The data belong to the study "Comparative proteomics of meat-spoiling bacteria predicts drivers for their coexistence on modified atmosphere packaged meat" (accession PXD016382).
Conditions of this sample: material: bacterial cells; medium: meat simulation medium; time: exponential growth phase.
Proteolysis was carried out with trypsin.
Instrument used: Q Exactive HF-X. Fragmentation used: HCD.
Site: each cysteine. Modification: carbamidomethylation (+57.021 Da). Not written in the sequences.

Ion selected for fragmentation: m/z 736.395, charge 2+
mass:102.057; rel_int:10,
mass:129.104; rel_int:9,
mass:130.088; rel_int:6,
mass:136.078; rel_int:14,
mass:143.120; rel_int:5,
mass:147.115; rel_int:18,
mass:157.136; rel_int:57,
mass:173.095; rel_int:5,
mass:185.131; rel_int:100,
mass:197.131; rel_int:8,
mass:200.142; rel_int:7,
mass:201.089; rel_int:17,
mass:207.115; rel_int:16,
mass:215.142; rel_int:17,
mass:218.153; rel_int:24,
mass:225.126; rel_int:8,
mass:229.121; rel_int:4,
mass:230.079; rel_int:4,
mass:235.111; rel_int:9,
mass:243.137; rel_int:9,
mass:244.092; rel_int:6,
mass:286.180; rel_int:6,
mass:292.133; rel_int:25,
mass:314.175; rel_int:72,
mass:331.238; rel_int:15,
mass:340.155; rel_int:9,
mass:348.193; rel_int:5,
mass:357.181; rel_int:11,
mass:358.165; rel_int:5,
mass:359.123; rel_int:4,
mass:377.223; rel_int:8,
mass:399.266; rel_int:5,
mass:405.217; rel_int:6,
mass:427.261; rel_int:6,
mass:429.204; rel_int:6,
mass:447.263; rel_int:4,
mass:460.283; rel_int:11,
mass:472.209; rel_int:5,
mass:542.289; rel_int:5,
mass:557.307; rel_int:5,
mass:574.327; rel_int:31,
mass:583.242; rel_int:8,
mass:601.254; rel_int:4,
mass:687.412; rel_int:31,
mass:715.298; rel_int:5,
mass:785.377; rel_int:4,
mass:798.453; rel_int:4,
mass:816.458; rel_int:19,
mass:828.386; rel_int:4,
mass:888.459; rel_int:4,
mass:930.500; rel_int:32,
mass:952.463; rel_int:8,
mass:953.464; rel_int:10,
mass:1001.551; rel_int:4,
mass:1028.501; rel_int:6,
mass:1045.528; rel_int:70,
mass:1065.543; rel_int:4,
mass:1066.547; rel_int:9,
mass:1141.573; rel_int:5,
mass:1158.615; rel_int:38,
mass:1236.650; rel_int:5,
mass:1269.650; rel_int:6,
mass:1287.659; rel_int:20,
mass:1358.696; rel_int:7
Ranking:
- LAELDNEINELAK: confident
Chemical formula: C63H106N16O24
Matched intensity: 80%
Bonds covered: 12 of 12
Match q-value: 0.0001
From protein: P-type Ca(2+) transporter (RAK27_13130, A0AAW9K151)
Taxon: Carnobacterium maltaromaticum
Assignments: imm. E 102.057, y_1-H2O 129.104, y_1-NH3 130.088, y_1 147.115, a_2 157.136, int AE-CO 173.095, b_2 185.131, y_2-H2O 200.142, int AE 201.089, int EL-CO 215.142, y_2 218.153, int EL-H2O 225.126, int LD 229.121, int DN 230.079, int EL 243.137, a_3 286.180, b_3 314.175, y_3 331.238, int ELD-H2O 340.155, int NEI 357.181, int ELD 358.165, int DNE 359.123, a_4 399.266, b_4 427.261, int AELD 429.204, y_4 460.283, int ELDN 472.209, b_5 542.289, y_5 574.327, y_6 687.412, b_7 785.377, y_7-H2O 798.453, y_7 816.458, y_8 930.500, y_9-NH3 1028.501, y_9 1045.528, y_10 1158.615, y_11-H2O 1269.650, y_11 1287.659, y_12 1358.696
Likely also present: AYGLIDEIM(+15.99)VNSK, 2+, precursor 734.88. Ions: b_2 235.111, b_3 292.133, y_3 348.193, b_4 405.217, y_4 447.263